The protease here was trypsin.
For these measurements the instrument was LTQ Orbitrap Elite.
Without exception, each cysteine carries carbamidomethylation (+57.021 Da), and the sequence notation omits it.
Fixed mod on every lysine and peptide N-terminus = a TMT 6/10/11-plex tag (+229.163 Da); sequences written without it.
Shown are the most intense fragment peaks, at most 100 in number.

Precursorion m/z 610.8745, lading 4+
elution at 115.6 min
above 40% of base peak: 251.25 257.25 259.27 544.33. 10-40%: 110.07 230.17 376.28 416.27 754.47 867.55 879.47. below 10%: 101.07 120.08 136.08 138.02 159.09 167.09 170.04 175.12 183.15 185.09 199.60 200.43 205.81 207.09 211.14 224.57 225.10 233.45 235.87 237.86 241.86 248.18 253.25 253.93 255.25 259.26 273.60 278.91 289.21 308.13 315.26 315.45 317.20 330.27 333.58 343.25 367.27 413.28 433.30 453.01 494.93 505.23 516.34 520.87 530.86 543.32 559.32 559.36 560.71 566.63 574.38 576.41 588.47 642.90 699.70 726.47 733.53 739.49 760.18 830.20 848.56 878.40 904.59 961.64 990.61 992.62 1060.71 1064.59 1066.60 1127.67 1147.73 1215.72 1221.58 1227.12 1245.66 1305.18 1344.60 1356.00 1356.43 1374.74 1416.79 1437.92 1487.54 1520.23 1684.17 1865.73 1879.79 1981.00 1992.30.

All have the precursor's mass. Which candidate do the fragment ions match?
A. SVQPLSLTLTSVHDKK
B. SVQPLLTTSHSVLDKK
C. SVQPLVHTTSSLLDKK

Answer: B

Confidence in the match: 0.99
Matched peaks: 376.28: y_1, 733.53: y_2, 367.27: y_2²⁺, 848.56: y_3, 961.64: y_4, 1060.71: y_5, 530.86: y_5²⁺, 1147.73: y_6, 574.38: y_6²⁺, 642.90: y_7²⁺, 317.20: b_1, 416.27: b_2, 544.33: b_3, 754.47: b_5, 867.55: b_6, 289.21: a_1, 516.34: a_3, 726.47: a_5, 101.07: imm Q, 110.07: imm H, 230.17: tag ion